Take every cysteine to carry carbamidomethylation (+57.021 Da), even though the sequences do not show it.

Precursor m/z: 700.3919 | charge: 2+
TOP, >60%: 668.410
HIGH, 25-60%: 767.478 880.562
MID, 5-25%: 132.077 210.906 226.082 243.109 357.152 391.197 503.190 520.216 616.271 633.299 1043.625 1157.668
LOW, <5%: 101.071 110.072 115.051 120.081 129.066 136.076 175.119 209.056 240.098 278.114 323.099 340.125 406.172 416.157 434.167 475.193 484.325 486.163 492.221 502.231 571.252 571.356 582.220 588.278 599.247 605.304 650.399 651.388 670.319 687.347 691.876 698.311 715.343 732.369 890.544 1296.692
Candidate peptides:
1) NQNYLVPSPVLR - confident
Precursor mass error: +5.2 ppm
From protein: Zinc finger protein 639 (ZNF639, Q9UID6)
Observed mass: 1398.769 Da
Fragment matches: 101.071 imm(Q) | 136.076 imm(Y) | 175.119 y1 | 226.082 b2-NH3 | 243.109 b2 | 278.114 internal-NY | 340.125 b3-NH3 | 357.152 b3 | 391.197 internal-NYL | 406.172 internal-QNY | 484.325 y4 | 492.221 a4 | 503.190 b4-NH3 | 520.216 b4 | 571.356 y5 | 605.304 a5 | 616.271 b5-NH3 | 633.299 b5 | 650.399 y6-H2O | 651.388 y6-NH3 | 668.410 y6 | 691.876 prec-NH3^2 | 715.343 b6-NH3 | 732.369 b6 | 767.478 y7 | 880.562 y8 | 1043.625 y9 | 1157.668 y10

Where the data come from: Derived from Homo sapiens. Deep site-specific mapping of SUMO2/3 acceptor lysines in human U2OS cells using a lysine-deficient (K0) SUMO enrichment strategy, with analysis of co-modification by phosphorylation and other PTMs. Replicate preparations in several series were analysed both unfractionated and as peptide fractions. Conditions of this sample: strain: U2OS; material: cells; method: Q Exactive HF; fraction: F5. The peptides result from digestion with trypsin. Tandem mass spectra were obtained by HCD.